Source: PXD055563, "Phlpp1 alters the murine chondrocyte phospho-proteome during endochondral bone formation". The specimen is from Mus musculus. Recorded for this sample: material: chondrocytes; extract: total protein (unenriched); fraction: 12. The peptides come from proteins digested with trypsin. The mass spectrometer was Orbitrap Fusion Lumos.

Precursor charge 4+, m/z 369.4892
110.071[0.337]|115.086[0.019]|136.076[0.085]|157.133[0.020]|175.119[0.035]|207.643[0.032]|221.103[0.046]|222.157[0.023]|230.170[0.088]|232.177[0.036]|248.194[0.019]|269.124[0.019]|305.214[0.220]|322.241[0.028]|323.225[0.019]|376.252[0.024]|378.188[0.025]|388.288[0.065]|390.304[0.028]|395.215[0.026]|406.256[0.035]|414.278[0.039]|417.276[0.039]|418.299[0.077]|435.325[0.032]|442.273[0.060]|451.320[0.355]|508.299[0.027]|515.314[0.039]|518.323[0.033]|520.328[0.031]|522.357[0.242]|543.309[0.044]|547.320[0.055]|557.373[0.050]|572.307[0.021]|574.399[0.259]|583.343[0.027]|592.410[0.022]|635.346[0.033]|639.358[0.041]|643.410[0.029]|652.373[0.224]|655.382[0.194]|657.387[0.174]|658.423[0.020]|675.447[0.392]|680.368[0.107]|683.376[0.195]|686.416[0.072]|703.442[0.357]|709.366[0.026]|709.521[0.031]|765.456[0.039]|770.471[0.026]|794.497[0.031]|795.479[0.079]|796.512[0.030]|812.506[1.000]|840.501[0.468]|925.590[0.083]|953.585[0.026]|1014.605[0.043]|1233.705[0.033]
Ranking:
#1 [TMTpro]-LREHLAK[TMTpro] (prob. 99%)
Monoisotopic mass: 1473.9277 Da | Precursor error: +0.0 ppm | Matched intensity: 63% | Bond coverage: 6 of 6 | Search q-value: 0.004
Fragment matches: H immonium = 110.071, cleaved tag = 305.214, a1 = 390.304, b1 = 418.299, y5-H2O++ = 442.273, y1 = 451.320, y2 = 522.357, b2-NH3 = 557.373, b2 = 574.399, a3 = 675.447, b3-NH3 = 686.416, b3 = 703.442, a4 = 812.506, b4 = 840.501, a5 = 925.590, b5 = 953.585